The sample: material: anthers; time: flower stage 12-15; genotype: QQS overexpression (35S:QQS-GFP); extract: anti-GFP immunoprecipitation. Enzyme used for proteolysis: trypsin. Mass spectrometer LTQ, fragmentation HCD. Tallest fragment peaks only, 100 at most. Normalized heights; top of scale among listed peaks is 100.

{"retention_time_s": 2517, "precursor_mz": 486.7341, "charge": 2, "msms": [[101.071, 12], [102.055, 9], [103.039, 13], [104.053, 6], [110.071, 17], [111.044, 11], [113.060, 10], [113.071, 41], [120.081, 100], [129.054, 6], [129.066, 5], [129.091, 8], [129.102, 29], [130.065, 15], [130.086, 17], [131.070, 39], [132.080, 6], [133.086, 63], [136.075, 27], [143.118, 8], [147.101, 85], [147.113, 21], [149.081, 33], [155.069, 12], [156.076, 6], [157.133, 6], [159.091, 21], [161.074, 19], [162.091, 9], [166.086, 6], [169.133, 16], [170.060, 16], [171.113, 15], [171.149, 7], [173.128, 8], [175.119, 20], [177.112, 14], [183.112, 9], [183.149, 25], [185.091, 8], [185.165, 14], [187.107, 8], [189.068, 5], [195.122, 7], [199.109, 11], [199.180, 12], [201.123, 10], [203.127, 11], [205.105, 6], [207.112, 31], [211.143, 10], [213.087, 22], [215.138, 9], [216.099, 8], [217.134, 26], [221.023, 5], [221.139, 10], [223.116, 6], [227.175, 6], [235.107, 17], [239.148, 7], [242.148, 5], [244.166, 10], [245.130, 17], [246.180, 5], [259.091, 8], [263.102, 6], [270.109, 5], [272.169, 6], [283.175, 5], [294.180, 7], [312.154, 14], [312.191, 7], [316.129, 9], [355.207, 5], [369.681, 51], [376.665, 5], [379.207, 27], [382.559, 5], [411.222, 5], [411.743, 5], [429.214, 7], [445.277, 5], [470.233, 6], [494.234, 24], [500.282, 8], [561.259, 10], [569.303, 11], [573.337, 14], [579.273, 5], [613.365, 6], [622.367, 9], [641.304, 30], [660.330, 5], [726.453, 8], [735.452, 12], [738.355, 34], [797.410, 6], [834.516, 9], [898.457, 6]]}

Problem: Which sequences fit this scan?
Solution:
1) FSPFDGFR (prob. 99%)

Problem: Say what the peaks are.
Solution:
imm(F) 120.081
y1 175.119
a2 207.112
b2 235.107
y6^2+ 369.681
y3 379.207
y4 494.234
y5 641.304
y6 738.355

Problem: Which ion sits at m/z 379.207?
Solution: m/z 379.207 is identified as y3, representing the last 3 residues (GFR), charge 1+.

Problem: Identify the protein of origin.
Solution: Tubulin-folding cofactor B (TFCB, Q67Z52), residues 81 to 88; it is shared, with other genes numbering 1.

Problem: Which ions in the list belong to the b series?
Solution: b2.